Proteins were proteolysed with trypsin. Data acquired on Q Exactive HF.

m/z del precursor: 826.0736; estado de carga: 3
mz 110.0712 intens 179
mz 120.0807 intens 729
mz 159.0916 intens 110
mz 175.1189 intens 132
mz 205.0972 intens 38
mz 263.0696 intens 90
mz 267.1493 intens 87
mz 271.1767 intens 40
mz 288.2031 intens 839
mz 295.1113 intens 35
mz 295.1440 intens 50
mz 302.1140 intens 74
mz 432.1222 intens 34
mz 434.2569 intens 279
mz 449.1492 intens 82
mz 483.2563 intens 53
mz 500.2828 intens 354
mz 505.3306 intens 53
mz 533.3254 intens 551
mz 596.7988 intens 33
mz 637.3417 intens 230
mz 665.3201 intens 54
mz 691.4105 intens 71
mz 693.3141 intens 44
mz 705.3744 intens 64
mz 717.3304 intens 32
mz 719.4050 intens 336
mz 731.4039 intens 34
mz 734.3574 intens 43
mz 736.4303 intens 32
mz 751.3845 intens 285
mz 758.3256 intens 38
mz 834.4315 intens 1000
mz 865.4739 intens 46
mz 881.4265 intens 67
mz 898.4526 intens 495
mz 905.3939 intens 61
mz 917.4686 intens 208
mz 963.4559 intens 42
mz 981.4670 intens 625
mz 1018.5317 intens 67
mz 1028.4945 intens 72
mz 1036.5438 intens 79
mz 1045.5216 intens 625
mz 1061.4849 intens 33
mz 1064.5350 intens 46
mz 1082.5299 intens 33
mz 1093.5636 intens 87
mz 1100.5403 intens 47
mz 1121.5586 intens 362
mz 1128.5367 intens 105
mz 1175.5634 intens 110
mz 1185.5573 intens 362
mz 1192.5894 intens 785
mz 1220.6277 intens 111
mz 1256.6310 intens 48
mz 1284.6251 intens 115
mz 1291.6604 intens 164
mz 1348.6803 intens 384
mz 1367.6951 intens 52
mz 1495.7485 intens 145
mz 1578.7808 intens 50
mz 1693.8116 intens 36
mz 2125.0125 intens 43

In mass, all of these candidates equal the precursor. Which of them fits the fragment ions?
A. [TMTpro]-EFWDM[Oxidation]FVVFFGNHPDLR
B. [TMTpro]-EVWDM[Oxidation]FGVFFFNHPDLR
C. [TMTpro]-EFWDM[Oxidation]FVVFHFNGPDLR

The answer is B.

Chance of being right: 99%
Assignments: [(834.4315, "b4+"), (288.2031, "y2+"), (1192.5894, "y9+"), (120.0807, "F immonium"), (981.4670, "b5+"), (1045.5216, "y8+"), (533.3254, "b2+"), (898.4526, "y7+"), (1348.6803, "y11+"), (1121.5586, "b7-CH4SO+"), (1185.5573, "b7+"), (500.2828, "y4+"), (719.4050, "b3+"), (751.3845, "y6+"), (434.2569, "b1+"), (637.3417, "y5+"), (917.4686, "b5-CH4SO+"), (110.0712, "H immonium"), (1291.6604, "y10+"), (1495.7485, "y12+"), (175.1189, "y1+"), (1284.6251, "b8+"), (1220.6277, "b8-CH4SO+"), (159.0916, "W immonium"), (1175.5634, "y9-NH3+"), (1128.5367, "b6+"), (263.0696, "int DM[Oxidation]"), (267.1493, "int FF-CO"), (449.1492, "int WDM[Oxidation]"), (302.1140, "int WD"), (1028.4945, "y8-NH3+"), (691.4105, "a3+"), (881.4265, "y7-NH3+"), (483.2563, "y4-NH3+"), (505.3306, "a2+"), (1367.6951, "b9-CH4SO+"), (295.1440, "int FF"), (1578.7808, "y13-CH4SO+"), (1256.6310, "a8+"), (1100.5403, "a6+"), (1064.5350, "b6-CH4SO+"), (734.3574, "y6-NH3+"), (2125.0125, "b15-CH4SO+"), (963.4559, "b5-H2O+"), (271.1767, "y2-NH3+"), (205.0972, "int FG"), (1693.8116, "y14-CH4SO+"), (295.1113, "int M[Oxidation]F"), (596.7988, "y9++")]